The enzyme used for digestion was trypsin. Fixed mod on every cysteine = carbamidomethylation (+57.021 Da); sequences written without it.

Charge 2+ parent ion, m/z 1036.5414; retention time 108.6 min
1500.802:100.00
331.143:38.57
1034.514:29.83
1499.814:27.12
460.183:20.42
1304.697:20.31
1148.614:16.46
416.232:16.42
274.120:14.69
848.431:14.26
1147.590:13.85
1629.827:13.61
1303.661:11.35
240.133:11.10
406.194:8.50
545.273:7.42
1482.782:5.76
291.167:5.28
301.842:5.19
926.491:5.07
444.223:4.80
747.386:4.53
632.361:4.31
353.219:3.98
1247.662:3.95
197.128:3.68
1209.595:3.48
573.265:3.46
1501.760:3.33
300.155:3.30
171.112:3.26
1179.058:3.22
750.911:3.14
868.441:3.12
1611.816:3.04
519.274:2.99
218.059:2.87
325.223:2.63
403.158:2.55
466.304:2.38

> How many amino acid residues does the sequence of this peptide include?
Number of residues: 19.

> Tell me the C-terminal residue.
Lysine (K)

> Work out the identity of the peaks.
291.167 [y3]; 406.194 [y4]; 519.274 [y5]; 632.361 [y6]; 747.386 [y7]; 848.431 [y8]; 1034.514 [y9]; 1147.590 [y10]; 1499.814 [y14]; 274.120 [b2]; 331.143 [b3]; 444.223 [b4]; 573.265 [b5]; 1482.782 [y14-NH3]; 1611.816 [y15-NH3]; 416.232 [a4]; 545.273 [a5]; 300.155 [internal-GLE]; 353.219 [internal-PVGV]; 403.158 [internal-WTD]; 460.183 [internal-CGLE]; 466.304 [internal-PVGVI]

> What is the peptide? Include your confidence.
  LCGLEPVGVIWTDLLDSGK (0.99)

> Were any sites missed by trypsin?
There are none.

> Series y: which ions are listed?
y3, y4, y5, y6, y7, y8, y9, y10 and y14.